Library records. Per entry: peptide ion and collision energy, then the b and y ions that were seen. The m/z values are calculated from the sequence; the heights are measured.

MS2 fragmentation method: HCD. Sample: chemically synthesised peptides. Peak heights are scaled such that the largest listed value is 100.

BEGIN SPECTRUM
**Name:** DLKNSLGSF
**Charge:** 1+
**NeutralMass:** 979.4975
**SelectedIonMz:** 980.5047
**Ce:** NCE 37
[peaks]
ion 166.086: 21.9 "y_1"
ion 229.118: 44.4 "b_2"
ion 253.118: 29.3 "y_2"
ion 310.140: 12.7 "y_3"
ion 357.213: 34.7 "b_3"
ion 423.224: 7.2 "y_4"
ion 471.256: 100.0 "b_4"
ion 510.256: 5.9 "y_5"
ion 558.288: 59.2 "b_5"
ion 671.372: 9.9 "b_6"
ion 752.394: 19.1 "y_7"
END SPECTRUM

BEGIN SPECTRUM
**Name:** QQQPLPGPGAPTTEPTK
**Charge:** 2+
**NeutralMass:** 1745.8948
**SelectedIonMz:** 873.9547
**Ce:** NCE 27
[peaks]
ion 147.113: 1.3 "y_1"
ion 248.160: 0.5 "y_2"
ion 257.124: 16.2 "b_2"
ion 345.213: 13.5 "y_3"
ion 385.183: 21.5 "b_3"
ion 474.256: 1.6 "y_4"
ion 482.236: 1.4 "b_4"
ion 499.761: 3.0 "y_10^2"
ion 528.272: 0.3 "y_11^2"
ion 575.304: 1.5 "y_5"
ion 576.798: 26.7 "y_12^2"
ion 595.320: 8.3 "b_5"
ion 633.340: 1.7 "y_13^2"
ion 676.351: 0.5 "y_6"
ion 681.867: 8.5 "y_14^2"
ion 692.373: 0.5 "b_6"
ion 745.896: 7.2 "y_15^2"
ion 749.394: 1.3 "b_7"
ion 773.404: 17.1 "y_7"
ion 809.925: 0.3 "y_16^2"
ion 844.441: 1.8 "y_8"
ion 901.463: 1.4 "y_9"
ion 903.468: 0.3 "b_9"
ion 974.505: 2.7 "b_10"
ion 998.515: 11.1 "y_10"
ion 1055.537: 6.8 "y_11"
ion 1152.589: 100.0 "y_12"
ion 1265.674: 3.3 "y_13"
ion 1362.726: 46.8 "y_14"
ion 1402.696: 1.5 "b_14"
ion 1490.785: 2.1 "y_15"
END SPECTRUM

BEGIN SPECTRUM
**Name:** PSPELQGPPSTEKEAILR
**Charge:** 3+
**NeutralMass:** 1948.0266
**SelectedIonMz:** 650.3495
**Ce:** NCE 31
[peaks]
ion 175.119: 7.6 "y_1"
ion 185.092: 31.5 "b_2"
ion 282.145: 3.3 "b_3"
ion 288.203: 3.0 "y_2"
ion 301.187: 7.0 "y_5^2"
ion 365.235: 3.2 "y_6^2"
ion 401.287: 1.6 "y_3"
ion 411.187: 6.4 "b_4"
ion 472.324: 5.7 "y_4"
ion 480.280: 2.5 "y_8^2"
ion 524.271: 6.2 "b_5"
ion 572.322: 4.0 "y_10^2"
ion 601.367: 6.5 "y_5"
ion 620.848: 24.6 "y_11^2"
ion 649.359: 39.0 "y_12^2"
ion 652.330: 3.4 "b_6"
ion 709.352: 3.8 "b_7"
ion 713.388: 16.4 "y_13^2"
ion 729.462: 4.5 "y_6"
ion 769.930: 22.3 "y_14^2"
ion 806.404: 1.5 "b_8"
ion 834.452: 13.8 "y_15^2"
ion 858.504: 2.9 "y_7"
ion 882.978: 100.0 "y_16^2"
ion 926.494: 5.6 "y_17^2"
ion 959.552: 2.3 "y_8"
ion 1143.637: 7.0 "y_10"
ion 1240.690: 6.8 "y_11"
ion 1297.711: 11.2 "y_12"
END SPECTRUM

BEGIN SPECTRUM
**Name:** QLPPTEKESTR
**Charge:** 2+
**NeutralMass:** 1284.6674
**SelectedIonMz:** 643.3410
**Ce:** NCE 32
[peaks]
ion 175.119: 1.2 "y_1"
ion 242.150: 4.5 "b_2"
ion 339.203: 2.2 "b_3"
ion 363.199: 1.2 "y_3"
ion 425.717: 0.8 "y_7^2"
ion 474.243: 9.6 "y_8^2"
ion 492.241: 1.5 "y_4"
ion 522.770: 100.0 "y_9^2"
ion 579.312: 0.8 "y_10^2"
ion 620.336: 2.2 "y_5"
ion 749.379: 1.1 "y_6"
ion 850.427: 1.9 "y_7"
ion 947.479: 11.2 "y_8"
ion 1044.532: 30.4 "y_9"
END SPECTRUM

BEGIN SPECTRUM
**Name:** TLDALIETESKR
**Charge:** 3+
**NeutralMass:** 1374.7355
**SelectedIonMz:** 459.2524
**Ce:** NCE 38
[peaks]
ion 175.119: 48.3 "y_1"
ion 215.139: 24.6 "b_2"
ion 303.214: 4.6 "y_2"
ion 310.672: 3.6 "y_5^2"
ion 330.166: 8.8 "b_3"
ion 375.193: 2.0 "y_6^2"
ion 390.246: 25.6 "y_3"
ion 401.203: 5.0 "b_4"
ion 431.735: 7.6 "y_7^2"
ion 488.277: 2.0 "y_8^2"
ion 514.287: 2.4 "b_5"
ion 519.289: 16.9 "y_4"
ion 523.796: 1.3 "y_9^2"
ion 581.309: 1.6 "y_10^2"
ion 620.336: 63.1 "y_5"
ion 749.379: 100.0 "y_6"
ion 862.463: 57.2 "y_7"
ion 975.547: 8.8 "y_8"
ion 1046.584: 1.3 "y_9"
ion 1161.611: 1.1 "y_10"
END SPECTRUM

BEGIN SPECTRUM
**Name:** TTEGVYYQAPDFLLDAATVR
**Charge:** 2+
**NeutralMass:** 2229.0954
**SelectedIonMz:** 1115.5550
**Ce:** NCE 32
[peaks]
ion 175.119: 13.6 "y_1"
ion 203.103: 15.3 "b_2"
ion 389.167: 18.0 "b_4"
ion 488.235: 13.9 "b_5"
ion 517.309: 46.8 "y_5"
ion 1005.573: 22.4 "y_9"
ion 1217.652: 100.0 "y_11"
ion 1288.690: 58.3 "y_12"
ion 1416.748: 27.5 "y_13"
ion 1579.812: 27.8 "y_14"
ion 1742.875: 14.7 "y_15"
END SPECTRUM

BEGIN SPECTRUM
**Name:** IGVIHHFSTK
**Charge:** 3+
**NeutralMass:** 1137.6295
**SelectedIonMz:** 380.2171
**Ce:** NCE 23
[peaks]
ion 147.113: 3.0 "y_1"
ion 171.113: 4.5 "b_2"
ion 248.160: 1.1 "y_2"
ion 270.181: 0.8 "b_3"
ion 310.164: 2.9 "y_5^2"
ion 335.193: 2.3 "y_3"
ion 378.693: 9.7 "y_6^2"
ion 435.235: 12.5 "y_7^2"
ion 446.245: 0.7 "b_8^2"
ion 482.261: 2.7 "y_4"
ion 484.769: 12.8 "y_8^2"
ion 513.280: 100.0 "y_9^2"
ion 619.320: 5.1 "y_5"
ion 756.379: 4.3 "y_6"
ion 869.463: 1.7 "y_7"
END SPECTRUM

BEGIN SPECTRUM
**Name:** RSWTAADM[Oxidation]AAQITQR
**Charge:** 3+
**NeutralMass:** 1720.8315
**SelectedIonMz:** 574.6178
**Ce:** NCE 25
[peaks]
ion 175.119: 10.1 "y_1"
ion 202.616: 0.7 "y_3^2"
ion 244.140: 1.2 "b_2"
ion 259.158: 1.3 "y_4^2"
ion 301.656: 1.5 "b_5^2"
ion 303.178: 11.2 "y_2"
ion 323.188: 7.7 "y_5^2"
ion 337.174: 2.9 "b_6^2"
ion 358.706: 8.5 "y_6^2"
ion 394.225: 3.5 "y_7^2"
ion 394.688: 12.0 "b_7^2"
ion 404.225: 58.9 "y_3"
ion 430.220: 5.3 "b_3"
ion 467.742: 11.5 "y_8^2"
ion 468.206: 93.7 "b_8^2"
ion 503.724: 67.0 "b_9^2"
ion 517.309: 60.1 "y_4"
ion 525.256: 11.7 "y_9^2"
ion 531.267: 11.3 "b_4"
ion 539.243: 27.9 "b_10^2"
ion 560.774: 2.7 "y_10^2"
ion 596.293: 0.8 "y_11^2"
ion 602.305: 30.0 "b_5"
ion 603.272: 15.2 "b_11^2"
ion 645.368: 100.0 "y_5"
ion 646.817: 0.6 "y_12^2"
ion 659.814: 10.0 "b_12^2"
ion 673.342: 25.6 "b_6"
ion 710.338: 4.7 "b_13^2"
ion 716.405: 55.6 "y_6"
ion 787.442: 32.6 "y_7"
ion 788.369: 35.3 "b_7"
ion 934.477: 3.4 "y_8"
ion 935.404: 17.9 "b_8"
ion 1006.441: 18.6 "b_9"
ion 1049.504: 4.1 "y_9"
ion 1077.478: 11.9 "b_10"
ion 1120.542: 0.9 "y_10"
ion 1205.537: 6.4 "b_11"
END SPECTRUM

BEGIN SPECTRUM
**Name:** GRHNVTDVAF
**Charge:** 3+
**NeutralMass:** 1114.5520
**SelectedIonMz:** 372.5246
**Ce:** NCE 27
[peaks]
ion 166.086: 56.5 "y_1"
ion 214.130: 0.7 "b_2"
ion 233.119: 3.7 "b_4^2"
ion 237.123: 3.5 "y_2"
ion 282.654: 12.0 "b_5^2"
ion 333.178: 6.1 "b_6^2"
ion 351.189: 2.2 "b_3"
ion 390.691: 100.0 "b_7^2"
ion 440.225: 13.6 "b_8^2"
ion 465.232: 4.1 "b_4"
ion 475.744: 2.3 "b_9^2"
ion 564.300: 3.9 "b_5"
ion 665.348: 1.3 "b_6"
ion 780.375: 26.0 "b_7"
ion 879.443: 2.5 "b_8"
END SPECTRUM

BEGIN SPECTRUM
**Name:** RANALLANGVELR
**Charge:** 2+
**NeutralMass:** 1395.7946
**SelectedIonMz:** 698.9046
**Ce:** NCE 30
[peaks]
ion 175.119: 69.6 "y_1"
ion 288.203: 100.0 "y_2"
ion 441.251: 5.4 "b_9^2"
ion 555.307: 6.0 "b_11^2"
ion 639.394: 6.3 "b_6"
ion 710.431: 9.6 "b_7"
ion 758.416: 9.9 "y_7"
ion 824.474: 7.6 "b_8"
ion 871.500: 12.0 "y_8"
ion 881.495: 7.8 "b_9"
ion 980.564: 8.8 "b_10"
ion 1055.621: 7.1 "y_10"
ion 1109.606: 69.1 "b_11"
ion 1222.690: 16.0 "b_12"
ion 1240.701: 16.4 "y_12"
END SPECTRUM

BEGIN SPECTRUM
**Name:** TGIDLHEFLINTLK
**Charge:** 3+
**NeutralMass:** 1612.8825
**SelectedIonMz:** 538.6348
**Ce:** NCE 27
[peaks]
ion 147.113: 4.4 "y_1"
ion 159.076: 24.0 "b_2"
ion 260.197: 1.6 "y_2"
ion 272.160: 3.0 "b_3"
ion 319.169: 2.0 "b_6^2"
ion 361.245: 2.1 "y_3"
ion 383.690: 3.6 "b_7^2"
ion 387.187: 5.5 "b_4"
ion 475.287: 7.7 "y_4"
ion 513.766: 1.6 "b_9^2"
ion 557.816: 18.4 "y_9^2"
ion 588.372: 11.4 "y_5"
ion 614.358: 20.7 "y_10^2"
ion 627.330: 2.5 "b_11^2"
ion 637.330: 1.5 "b_6"
ion 671.872: 70.8 "y_11^2"
ion 701.456: 7.1 "y_6"
ion 728.414: 73.6 "y_12^2"
ion 756.925: 100.0 "y_13^2"
ion 848.524: 10.6 "y_7"
ion 913.441: 2.9 "b_8"
ion 977.567: 11.8 "y_8"
ion 1026.526: 2.3 "b_9"
ion 1114.625: 3.4 "y_9"
END SPECTRUM

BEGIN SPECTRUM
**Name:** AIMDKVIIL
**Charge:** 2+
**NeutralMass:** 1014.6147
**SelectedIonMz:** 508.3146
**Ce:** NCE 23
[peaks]
ion 132.102: 38.7 "y_1"
ion 185.128: 43.1 "b_2"
ion 245.186: 28.2 "y_2"
ion 316.169: 2.7 "b_3"
ion 329.683: 0.6 "b_6^2"
ion 358.270: 0.7 "y_3"
ion 386.225: 4.8 "b_7^2"
ion 416.254: 8.4 "y_7^2"
ion 431.196: 1.9 "b_4"
ion 442.767: 6.6 "b_8^2"
ion 472.796: 3.3 "y_8^2"
ion 559.291: 3.2 "b_5"
ion 585.433: 2.8 "y_5"
ion 658.359: 13.6 "b_6"
ion 771.443: 86.6 "b_7"
ion 831.501: 100.0 "y_7"
ion 884.527: 56.1 "b_8"
ion 944.585: 1.0 "y_8"
END SPECTRUM